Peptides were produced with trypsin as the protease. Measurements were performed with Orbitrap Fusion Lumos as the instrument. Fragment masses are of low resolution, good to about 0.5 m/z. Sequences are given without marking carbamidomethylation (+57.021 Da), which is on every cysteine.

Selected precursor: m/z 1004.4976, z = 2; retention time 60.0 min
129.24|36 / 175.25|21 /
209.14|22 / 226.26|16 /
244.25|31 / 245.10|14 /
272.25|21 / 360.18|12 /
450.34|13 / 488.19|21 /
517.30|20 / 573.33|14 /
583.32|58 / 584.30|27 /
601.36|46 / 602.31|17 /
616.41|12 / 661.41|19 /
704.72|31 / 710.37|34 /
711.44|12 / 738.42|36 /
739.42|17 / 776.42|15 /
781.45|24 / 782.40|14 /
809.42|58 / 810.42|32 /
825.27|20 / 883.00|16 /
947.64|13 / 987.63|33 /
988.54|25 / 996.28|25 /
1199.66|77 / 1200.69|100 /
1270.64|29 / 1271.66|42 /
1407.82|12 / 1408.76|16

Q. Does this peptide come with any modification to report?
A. No, there is none to report.

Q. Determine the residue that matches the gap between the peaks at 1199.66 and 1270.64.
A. For a gap of 70.98, the match is alanine (A), with residue mass 71.04.

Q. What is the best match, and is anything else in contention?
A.
  DEDKLHAPDNAWVLQTR (prob. 99%)

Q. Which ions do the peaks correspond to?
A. 1199.66 [y10], 809.42 [b7], 583.32 [b5-H2O], 601.36 [b5], 738.42 [b6], 710.37 [a6], 987.63 [y8], 810.42 [b7 isotope], 704.72 [y12^2+], 1270.64 [y11], 988.54 [y8 isotope], 781.45 [a7], 175.25 [y1], 488.19 [b4], 517.30 [y4], 825.27 [y14^2+], 739.42 [b6 isotope], 602.31 [b5 isotope], 573.33 [a5], 616.41 [y5], 360.18 [b3], 1407.82 [y12]

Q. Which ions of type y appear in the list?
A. y1, y4, y5, y8, y10, y11, y12 and y14.